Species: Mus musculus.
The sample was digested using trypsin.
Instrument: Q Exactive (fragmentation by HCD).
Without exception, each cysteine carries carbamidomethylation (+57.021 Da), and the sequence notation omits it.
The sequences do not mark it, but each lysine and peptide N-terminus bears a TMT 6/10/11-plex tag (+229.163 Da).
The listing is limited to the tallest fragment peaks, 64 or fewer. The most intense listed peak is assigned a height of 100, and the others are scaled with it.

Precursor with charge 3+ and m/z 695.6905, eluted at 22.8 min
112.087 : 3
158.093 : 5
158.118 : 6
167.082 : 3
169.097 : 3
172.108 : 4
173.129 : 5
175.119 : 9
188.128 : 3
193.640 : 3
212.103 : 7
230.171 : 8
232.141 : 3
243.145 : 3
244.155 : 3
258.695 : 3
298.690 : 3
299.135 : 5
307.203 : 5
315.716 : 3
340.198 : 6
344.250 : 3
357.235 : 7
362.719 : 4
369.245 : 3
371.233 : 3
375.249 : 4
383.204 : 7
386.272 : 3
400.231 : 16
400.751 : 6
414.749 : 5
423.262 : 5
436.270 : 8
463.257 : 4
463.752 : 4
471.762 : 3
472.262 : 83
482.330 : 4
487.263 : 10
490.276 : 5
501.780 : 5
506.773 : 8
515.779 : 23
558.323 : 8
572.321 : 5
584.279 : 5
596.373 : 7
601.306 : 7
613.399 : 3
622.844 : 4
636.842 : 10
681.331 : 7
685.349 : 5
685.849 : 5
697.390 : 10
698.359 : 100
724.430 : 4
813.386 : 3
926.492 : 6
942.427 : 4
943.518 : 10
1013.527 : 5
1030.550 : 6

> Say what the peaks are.
* 175.119 = y1 +R
* 232.141 = y2 +G
* 400.231 = y4 +PA
* 487.263 = y5 +S
* 601.306 = y6 +N
* 698.359 = y7 +P
* 813.386 = y8 +D
* 942.427 = y9 +E
* 386.272 = b1 +R
* 193.640 = b1(2+)
* 613.399 = b3 +LN
* 307.203 = b3(2+)
* 371.233 = b4(2+) +Q
* 414.749 = b5(2+) +S
* 943.518 = b6 +D
* 472.262 = b6(2+)
* 1030.550 = b7 +S
* 515.779 = b7(2+)
* 572.321 = b8(2+) +I
* 636.842 = b9(2+) +E
* 158.093 = y1-17
* 383.204 = y4-17
* 584.279 = y6-17
* 681.331 = y7-17
* 482.330 = b2-17
* 596.373 = b3-17
* 298.690 = b3-17(2+)
* 724.430 = b4-17
* 362.719 = b4-17(2+)
* 926.492 = b6-17
* 463.257 = b6-18(2+)
* 463.752 = b6-17(2+)
* 1013.527 = b7-17
* 506.773 = b7-18(2+)
* 685.349 = b10-18(2+)
* 685.849 = b10-17(2+)
* 169.097 = int(PA)
* 212.103 = int(PN)
* 299.135 = int(PNS)
* 112.087 = immonium R-17
* 230.171 = intact tag

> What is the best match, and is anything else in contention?
RLNQSDSIEDPNSPAGR
Reliability: 0.99
Close rivals: nothing close